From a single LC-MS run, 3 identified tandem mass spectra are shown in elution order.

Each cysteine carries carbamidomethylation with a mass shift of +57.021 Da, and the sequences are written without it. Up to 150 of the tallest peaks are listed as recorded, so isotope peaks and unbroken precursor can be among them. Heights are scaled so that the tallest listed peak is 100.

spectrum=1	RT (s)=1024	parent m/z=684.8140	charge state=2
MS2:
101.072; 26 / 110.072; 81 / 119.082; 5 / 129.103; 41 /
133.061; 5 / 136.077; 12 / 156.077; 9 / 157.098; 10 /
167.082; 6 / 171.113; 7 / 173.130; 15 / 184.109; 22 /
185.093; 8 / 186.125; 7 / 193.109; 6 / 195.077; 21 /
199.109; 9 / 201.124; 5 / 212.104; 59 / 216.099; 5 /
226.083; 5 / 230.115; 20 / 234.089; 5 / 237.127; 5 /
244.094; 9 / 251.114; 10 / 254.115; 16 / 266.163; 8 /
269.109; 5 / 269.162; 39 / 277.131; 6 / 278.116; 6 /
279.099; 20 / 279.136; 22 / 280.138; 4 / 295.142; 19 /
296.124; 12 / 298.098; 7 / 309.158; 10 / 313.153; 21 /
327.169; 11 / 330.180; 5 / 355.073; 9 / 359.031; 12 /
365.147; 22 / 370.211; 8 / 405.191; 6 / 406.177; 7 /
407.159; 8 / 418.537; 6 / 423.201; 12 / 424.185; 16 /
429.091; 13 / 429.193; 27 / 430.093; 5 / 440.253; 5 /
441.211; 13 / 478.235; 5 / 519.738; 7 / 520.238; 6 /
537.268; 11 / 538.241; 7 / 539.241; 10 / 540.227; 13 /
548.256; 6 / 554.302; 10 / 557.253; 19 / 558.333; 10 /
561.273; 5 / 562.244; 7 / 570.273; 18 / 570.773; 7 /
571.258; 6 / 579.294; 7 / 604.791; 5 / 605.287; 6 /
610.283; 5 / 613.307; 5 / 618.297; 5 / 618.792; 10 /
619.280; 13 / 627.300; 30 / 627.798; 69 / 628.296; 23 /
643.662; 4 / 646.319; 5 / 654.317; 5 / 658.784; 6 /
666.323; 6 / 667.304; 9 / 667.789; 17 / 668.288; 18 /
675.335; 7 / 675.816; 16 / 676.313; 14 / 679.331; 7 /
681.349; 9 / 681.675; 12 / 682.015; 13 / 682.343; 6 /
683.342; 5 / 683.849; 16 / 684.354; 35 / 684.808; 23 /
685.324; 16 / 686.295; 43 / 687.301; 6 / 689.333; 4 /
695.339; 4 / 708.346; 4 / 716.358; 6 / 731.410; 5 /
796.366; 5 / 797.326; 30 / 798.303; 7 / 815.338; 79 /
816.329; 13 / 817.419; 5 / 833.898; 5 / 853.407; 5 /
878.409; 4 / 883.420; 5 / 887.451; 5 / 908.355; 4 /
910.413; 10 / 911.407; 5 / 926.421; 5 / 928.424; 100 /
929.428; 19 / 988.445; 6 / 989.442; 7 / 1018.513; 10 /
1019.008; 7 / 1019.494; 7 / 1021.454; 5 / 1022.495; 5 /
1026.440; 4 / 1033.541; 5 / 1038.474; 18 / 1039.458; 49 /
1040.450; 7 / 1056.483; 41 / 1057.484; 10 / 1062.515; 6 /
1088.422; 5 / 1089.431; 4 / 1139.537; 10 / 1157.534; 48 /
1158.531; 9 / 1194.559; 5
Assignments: 269.16 -> y2 +HI | 429.19 -> y3 +C | 557.25 -> y4 +Q | 815.34 -> y6 +EE | 928.42 -> y7 +L | 1056.48 -> y8 +Q | 1157.53 -> y9 +T | 627.80 -> y10^2 +P | 212.10 -> b2 +NP | 313.15 -> b3 +T | 441.21 -> b4 +Q | 554.30 -> b5 +L | 539.24 -> y4-H2O | 540.23 -> y4-NH3 | 668.29 -> y5-H2O | 797.33 -> y6-H2O | 910.41 -> y7-H2O | 1038.47 -> y8-H2O | 1039.46 -> y8-NH3 | 519.74 -> y8-H2O^2 | 618.79 -> y10-H2O^2 | 195.08 -> b2-NH3 | 295.14 -> b3-H2O | 296.12 -> b3-NH3 | 423.20 -> b4-H2O | 424.19 -> b4-NH3 | 537.27 -> b5-NH3 | 184.11 -> a2 | 675.82 -> precursor-H2O^2 | 171.11 -> int PT-CO | 199.11 -> int PT | 230.12 -> int TQ | 298.10 -> int CH | 309.16 -> int PTQ-H2O | 327.17 -> int PTQ | 440.25 -> int PTQL | 101.07 -> imm Q | 110.07 -> imm H | 520.24 -> y8-H2O^2 M+1 | 628.30 -> y10^2 M+1 | 676.31 -> precursor-H2O^2 M+1 | 816.33 -> y6 M+1 | 911.41 -> y7-H2O M+1 | 929.43 -> y7 M+1 | 1040.45 -> y8-NH3 M+1 | 1057.48 -> y8 M+1 | 1158.53 -> y9 M+1
Potential peptides:
1) NPTQLEEQCHI (99%)
Matched intensity: 54%
Organism: Bos taurus
Order taken from the database: H10-I11

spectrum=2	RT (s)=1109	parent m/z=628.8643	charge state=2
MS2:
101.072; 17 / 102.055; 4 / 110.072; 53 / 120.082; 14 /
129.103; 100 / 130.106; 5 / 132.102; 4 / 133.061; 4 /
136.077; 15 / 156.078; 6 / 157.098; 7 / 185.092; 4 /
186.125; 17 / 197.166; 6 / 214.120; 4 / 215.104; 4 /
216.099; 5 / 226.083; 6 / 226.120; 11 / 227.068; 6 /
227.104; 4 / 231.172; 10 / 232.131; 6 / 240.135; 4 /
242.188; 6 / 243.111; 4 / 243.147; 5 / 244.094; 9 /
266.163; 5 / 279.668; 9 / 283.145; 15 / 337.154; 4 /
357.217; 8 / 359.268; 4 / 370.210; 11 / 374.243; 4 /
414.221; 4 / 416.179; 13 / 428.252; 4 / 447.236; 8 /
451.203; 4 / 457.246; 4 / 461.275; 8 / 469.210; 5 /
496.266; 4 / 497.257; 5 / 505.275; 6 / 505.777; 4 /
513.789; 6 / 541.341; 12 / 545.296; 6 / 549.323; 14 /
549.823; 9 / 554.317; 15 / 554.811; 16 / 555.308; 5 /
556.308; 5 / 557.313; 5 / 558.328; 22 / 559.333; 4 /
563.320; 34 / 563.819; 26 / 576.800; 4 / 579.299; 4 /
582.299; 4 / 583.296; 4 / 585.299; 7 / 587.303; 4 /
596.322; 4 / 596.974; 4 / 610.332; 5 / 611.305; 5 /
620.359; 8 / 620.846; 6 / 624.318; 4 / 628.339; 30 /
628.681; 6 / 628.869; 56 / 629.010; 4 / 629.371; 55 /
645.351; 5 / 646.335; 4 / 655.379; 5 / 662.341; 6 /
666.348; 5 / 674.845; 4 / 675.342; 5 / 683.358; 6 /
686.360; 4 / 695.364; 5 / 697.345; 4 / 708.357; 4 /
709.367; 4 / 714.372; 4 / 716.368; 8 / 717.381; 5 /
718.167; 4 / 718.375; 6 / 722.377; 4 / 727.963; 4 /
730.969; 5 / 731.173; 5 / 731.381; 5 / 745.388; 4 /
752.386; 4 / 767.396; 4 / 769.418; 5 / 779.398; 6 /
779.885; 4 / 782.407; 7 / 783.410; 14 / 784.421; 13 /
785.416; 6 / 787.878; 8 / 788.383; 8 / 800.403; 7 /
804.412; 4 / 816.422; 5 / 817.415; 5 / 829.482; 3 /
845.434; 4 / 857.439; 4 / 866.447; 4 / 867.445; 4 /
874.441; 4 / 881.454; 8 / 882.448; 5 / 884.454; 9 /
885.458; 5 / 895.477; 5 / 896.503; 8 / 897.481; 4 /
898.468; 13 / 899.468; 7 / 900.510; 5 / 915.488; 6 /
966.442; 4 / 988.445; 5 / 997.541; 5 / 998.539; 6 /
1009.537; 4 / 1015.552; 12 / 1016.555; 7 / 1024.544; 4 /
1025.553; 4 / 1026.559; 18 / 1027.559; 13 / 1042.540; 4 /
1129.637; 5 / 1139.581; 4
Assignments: 132.10 -> y1 +L | 231.17 -> y2 +V | 359.27 -> y3 +K | 829.48 -> y7 | 900.51 -> y8 +A | 1015.55 -> y9 +D | 242.19 -> b2 +KI | 357.22 -> b3 +D | 428.25 -> b4 +A | 541.34 -> b5 +L | 655.38 -> b6 +N | 898.47 -> b8 +EN | 1026.56 -> b9 +K | 513.79 -> b9^2 | 563.32 -> b10^2 +V | 997.54 -> y9-H2O | 998.54 -> y9-NH3 | 767.40 -> b7-NH3 | 881.45 -> b8-NH3 | 1009.54 -> b9-NH3 | 505.28 -> b9-NH3^2 | 554.32 -> b10-H2O^2 | 554.81 -> b10-NH3^2 | 620.36 -> precursor-NH3^2 | 628.87 -> precursor^2 | 102.06 -> imm E | 505.78 -> b9-NH3^2 M+1 | 555.31 -> b10-NH3^2 M+1 | 563.82 -> b10^2 M+1 | 629.37 -> precursor^2 M+1 | 882.45 -> b8-NH3 M+1 | 899.47 -> b8 M+1 | 1016.56 -> y9 M+1 | 1027.56 -> b9 M+1
Potential peptides:
1) KIDALNENKVL (95%)
Matched intensity: 31%
Organism: Bos taurus
Order taken from the database: K1-I2, E7-N8

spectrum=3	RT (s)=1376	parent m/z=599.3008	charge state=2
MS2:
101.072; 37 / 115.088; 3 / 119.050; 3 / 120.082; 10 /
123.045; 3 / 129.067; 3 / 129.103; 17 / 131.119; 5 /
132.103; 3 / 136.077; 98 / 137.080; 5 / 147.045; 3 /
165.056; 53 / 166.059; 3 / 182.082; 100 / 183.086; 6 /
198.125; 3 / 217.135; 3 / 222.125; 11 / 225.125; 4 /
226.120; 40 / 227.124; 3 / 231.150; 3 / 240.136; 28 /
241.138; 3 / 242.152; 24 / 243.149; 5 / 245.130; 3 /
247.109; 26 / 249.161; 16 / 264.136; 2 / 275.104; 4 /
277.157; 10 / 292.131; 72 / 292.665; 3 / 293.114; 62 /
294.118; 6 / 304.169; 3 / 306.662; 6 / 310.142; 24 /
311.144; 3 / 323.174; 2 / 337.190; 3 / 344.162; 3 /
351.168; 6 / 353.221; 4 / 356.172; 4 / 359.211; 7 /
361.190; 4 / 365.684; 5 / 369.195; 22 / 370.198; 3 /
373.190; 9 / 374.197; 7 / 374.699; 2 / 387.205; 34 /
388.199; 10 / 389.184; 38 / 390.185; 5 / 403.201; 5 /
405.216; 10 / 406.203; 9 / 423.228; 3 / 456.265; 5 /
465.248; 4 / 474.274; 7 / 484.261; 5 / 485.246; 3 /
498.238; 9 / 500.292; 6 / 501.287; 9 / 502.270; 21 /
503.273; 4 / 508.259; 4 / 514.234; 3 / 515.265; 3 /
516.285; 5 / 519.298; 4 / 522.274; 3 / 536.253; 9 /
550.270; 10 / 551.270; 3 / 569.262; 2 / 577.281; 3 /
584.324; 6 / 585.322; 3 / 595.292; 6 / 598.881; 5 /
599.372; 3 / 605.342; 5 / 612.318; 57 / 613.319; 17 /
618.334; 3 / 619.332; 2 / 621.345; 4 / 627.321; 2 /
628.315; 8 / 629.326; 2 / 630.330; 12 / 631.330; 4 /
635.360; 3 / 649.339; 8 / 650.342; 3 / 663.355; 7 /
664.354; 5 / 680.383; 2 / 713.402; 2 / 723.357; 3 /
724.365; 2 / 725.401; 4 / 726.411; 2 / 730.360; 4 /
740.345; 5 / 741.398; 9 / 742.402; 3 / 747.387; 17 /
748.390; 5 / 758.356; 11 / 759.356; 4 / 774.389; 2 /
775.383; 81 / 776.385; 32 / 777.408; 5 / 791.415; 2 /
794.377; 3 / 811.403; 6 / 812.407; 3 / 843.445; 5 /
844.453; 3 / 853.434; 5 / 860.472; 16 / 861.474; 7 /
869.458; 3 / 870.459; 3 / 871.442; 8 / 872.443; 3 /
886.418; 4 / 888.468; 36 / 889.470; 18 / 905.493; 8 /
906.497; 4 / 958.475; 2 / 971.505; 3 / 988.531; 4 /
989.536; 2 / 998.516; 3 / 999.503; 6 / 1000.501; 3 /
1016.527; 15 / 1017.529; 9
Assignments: 182.08 -> y1 +Y | 310.14 -> y2 +Q | 423.23 -> y3 +L | 811.40 -> y6 +PQY | 958.48 -> y7 +F | 240.14 -> b2 +(-17.03)-QK | 387.21 -> b3 +F | 484.26 -> b4 +P | 612.32 -> b5 +Q | 306.66 -> b5^2 | 775.38 -> b6 +Y | 388.20 -> b6^2 | 888.47 -> b7 +L | 1016.53 -> b8 +Q | 292.13 -> y2-H2O | 293.11 -> y2-NH3 | 405.22 -> y3-H2O | 406.20 -> y3-NH3 | 569.26 -> y4-NH3 | 794.38 -> y6-NH3 | 222.13 -> b2-H2O | 369.20 -> b3-H2O | 595.29 -> b5-NH3 | 758.36 -> b6-NH3 | 870.46 -> b7-H2O | 871.44 -> b7-NH3 | 998.52 -> b8-H2O | 999.50 -> b8-NH3 | 359.21 -> a3 | 456.27 -> a4 | 584.32 -> a5 | 747.39 -> a6 | 860.47 -> a7 | 988.53 -> a8 | 198.13 -> int PQ-CO | 217.14 -> int FP-CO | 226.12 -> int PQ | 242.15 -> int LQ | 245.13 -> int FP | 249.16 -> int YL-CO | 277.16 -> int YL | 373.19 -> int FPQ | 389.18 -> int PQY | 501.29 -> int KFPQ | 502.27 -> int PQYL | 536.25 -> int FPQY | 630.33 -> int PQYLQ | 101.07 -> imm Q | 120.08 -> imm F | 136.08 -> imm Y | 137.08 -> imm Y M+1 | 183.09 -> y1 M+1 | 227.12 -> int PQ M+1 | 241.14 -> b2 M+1 | 294.12 -> y2-NH3 M+1 | 311.14 -> y2 M+1 | 370.20 -> b3-H2O M+1 | 390.19 -> int PQY M+1 | 503.27 -> int PQYL M+1 | 585.32 -> a5 M+1 | 613.32 -> b5 M+1 | 631.33 -> int PQYLQ M+1 | 748.39 -> a6 M+1 | 759.36 -> b6-NH3 M+1 | 776.39 -> b6 M+1 | 812.41 -> y6 M+1 | 861.47 -> a7 M+1 | 872.44 -> b7-NH3 M+1 | 889.47 -> b7 M+1 | 989.54 -> a8 M+1 | 1000.50 -> b8-NH3 M+1 | 1017.53 -> b8 M+1
Potential peptides:
1) (-17.03)-QKFPQYLQY (98%)
Matched intensity: 75%
Organism: Bos taurus
Order taken from the database: Q1-K2

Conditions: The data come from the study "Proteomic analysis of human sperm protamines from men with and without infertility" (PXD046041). The biological source of the sample is Homo sapiens. The study assesses protamine isoforms and post-translational modifications in human sperm to find how they differ in infertile men with reduced sperm motility or low sperm count. Sperm from fertile normozoospermic men, infertile asthenozoospermic men and infertile oligoasthenoteratozoospermic men were analysed by top-down and bottom-up LC-MS. These bottom-up runs digest gel-isolated protamine bands with trypsin, chymotrypsin or elastase. Proteins were proteolysed with chymotrypsin. Data acquired on Orbitrap Fusion Lumos.